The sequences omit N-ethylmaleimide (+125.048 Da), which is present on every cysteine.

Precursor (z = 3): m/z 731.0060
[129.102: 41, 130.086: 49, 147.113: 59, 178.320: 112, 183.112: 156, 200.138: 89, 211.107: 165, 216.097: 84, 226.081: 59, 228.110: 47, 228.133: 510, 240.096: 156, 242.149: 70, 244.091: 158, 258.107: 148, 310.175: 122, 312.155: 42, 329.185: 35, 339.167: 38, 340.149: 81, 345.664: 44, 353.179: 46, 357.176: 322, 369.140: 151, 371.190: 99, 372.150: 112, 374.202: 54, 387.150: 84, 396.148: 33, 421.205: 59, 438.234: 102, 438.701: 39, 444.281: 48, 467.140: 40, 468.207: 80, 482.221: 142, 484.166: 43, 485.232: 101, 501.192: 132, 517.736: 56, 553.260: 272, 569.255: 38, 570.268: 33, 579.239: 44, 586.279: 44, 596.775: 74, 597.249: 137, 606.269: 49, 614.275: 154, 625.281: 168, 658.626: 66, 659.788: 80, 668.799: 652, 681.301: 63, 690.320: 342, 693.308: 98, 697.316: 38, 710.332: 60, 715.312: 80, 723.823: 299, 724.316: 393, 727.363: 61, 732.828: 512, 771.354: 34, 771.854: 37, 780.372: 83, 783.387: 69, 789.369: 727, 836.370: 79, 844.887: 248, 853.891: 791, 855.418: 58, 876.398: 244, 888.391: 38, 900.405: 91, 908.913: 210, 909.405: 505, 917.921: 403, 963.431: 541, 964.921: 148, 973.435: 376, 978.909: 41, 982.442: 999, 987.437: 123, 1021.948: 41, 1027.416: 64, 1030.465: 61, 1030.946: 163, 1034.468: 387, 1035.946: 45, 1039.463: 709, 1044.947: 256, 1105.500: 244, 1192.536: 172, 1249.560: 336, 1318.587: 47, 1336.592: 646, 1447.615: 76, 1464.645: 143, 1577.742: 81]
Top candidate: INEQELQSGSAASWHDQYK - 0.99
Modified residues: none; Share of listed intensity explained: 88%; Backbone bonds with an ion: 18 of 18; Neutral mass: 2189.996 Da; Order not fixed by the main ion series: none
Assigned peaks: 147.113 -> y1, 310.175 -> y2, 438.234 -> y3, 553.260 -> y4, 690.320 -> y5, 345.664 -> y5++, 876.398 -> y6, 438.701 -> y6++, 963.431 -> y7, 482.221 -> y7++, 1034.468 -> y8, 517.736 -> y8++, 1105.500 -> y9, 1192.536 -> y10, 596.775 -> y10++, 1249.560 -> y11, 625.281 -> y11++, 1336.592 -> y12, 668.799 -> y12++, 1464.645 -> y13, 732.828 -> y13++, 1577.742 -> y14, 789.369 -> y14++, 853.891 -> y15++, 917.921 -> y16++, 982.442 -> y17++, 1039.463 -> y18++, 693.308 -> y18+++, 228.133 -> b2, 357.176 -> b3, 485.232 -> b4, 614.275 -> b5, 727.363 -> b6, 855.418 -> b7, 129.102 -> y1-H2O, 130.086 -> y1-NH3, 421.205 -> y3-NH3, 1318.587 -> y12-H2O, 659.788 -> y12-H2O++, 1447.615 -> y13-NH3, 723.823 -> y13-H2O++, 724.316 -> y13-NH3++, 780.372 -> y14-H2O++, 844.887 -> y15-H2O++, 908.913 -> y16-H2O++, 909.405 -> y16-NH3++, 973.435 -> y17-H2O++, 1030.465 -> y18-H2O++, 1030.946 -> y18-NH3++, 211.107 -> b2-NH3, 339.167 -> b3-H2O, 340.149 -> b3-NH3, 468.207 -> b4-NH3, 597.249 -> b5-NH3, 710.332 -> b6-NH3, 200.138 -> a2, 329.185 -> a3, 586.279 -> a5, 216.097 -> int(QS), 226.081 -> int(NE-H2O), 240.096 -> int(EQ-H2O), 242.149 -> int(LQ), 244.091 -> int(NE), 258.107 -> int(EQ), 353.179 -> int(QEL-H2O), 369.140 -> int(EQE-H2O), 371.190 -> int(QEL), 372.150 -> int(NEQ), 387.150 -> int(EQE), 501.192 -> int(NEQE)

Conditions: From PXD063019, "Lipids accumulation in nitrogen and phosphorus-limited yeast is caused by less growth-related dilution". Species in the dataset: Yarrowia lipolytica and Rhodotorula toruloides. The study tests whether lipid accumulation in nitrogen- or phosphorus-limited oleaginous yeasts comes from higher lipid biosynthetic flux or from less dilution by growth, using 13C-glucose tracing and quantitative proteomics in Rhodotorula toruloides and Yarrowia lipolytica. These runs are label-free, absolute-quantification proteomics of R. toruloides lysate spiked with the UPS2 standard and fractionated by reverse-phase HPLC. Conditions of this sample: strain: IFO0880; material: cells; method: label-free data-dependent acquisition, Orbitrap Fusion Lumos. The proteins had been digested by trypsin. Fragmented using HCD.